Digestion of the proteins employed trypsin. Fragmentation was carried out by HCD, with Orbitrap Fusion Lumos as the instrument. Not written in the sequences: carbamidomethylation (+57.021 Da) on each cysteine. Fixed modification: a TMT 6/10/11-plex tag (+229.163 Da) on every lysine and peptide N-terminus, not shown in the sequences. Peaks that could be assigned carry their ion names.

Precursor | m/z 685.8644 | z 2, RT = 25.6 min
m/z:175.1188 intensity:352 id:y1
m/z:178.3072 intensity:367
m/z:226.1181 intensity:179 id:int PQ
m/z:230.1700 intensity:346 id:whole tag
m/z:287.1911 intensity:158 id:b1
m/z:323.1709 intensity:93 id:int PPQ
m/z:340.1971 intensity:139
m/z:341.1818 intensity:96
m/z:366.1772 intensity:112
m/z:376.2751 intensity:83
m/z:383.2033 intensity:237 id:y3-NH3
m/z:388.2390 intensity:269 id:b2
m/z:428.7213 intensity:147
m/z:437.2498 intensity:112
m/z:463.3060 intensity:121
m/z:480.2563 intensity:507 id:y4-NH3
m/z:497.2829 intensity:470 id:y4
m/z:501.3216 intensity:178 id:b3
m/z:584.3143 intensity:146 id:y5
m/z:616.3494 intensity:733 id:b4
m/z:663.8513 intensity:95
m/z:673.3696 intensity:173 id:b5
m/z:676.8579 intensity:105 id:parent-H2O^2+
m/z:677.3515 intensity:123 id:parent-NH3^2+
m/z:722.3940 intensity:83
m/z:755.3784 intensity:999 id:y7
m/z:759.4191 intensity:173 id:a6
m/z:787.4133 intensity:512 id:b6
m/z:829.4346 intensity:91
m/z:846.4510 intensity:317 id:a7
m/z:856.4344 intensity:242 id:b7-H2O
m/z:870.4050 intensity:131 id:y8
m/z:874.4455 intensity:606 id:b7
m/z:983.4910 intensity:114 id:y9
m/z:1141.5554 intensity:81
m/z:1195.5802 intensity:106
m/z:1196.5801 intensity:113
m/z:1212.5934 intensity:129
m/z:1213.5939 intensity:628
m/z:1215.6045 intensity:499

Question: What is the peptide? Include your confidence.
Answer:
  GTLDGNSPPQR 0.99

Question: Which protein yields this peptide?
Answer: Hephaestin (Heph, Q9Z0Z4), residues 209 to 219.

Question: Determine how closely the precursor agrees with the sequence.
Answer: The theoretical value, m/z 685.8649, yields a relative error of -0.8 ppm.

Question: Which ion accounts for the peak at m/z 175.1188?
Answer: The ion y1 gives the peak at m/z 175.1188; it corresponds to the last residue (R), charge 1+.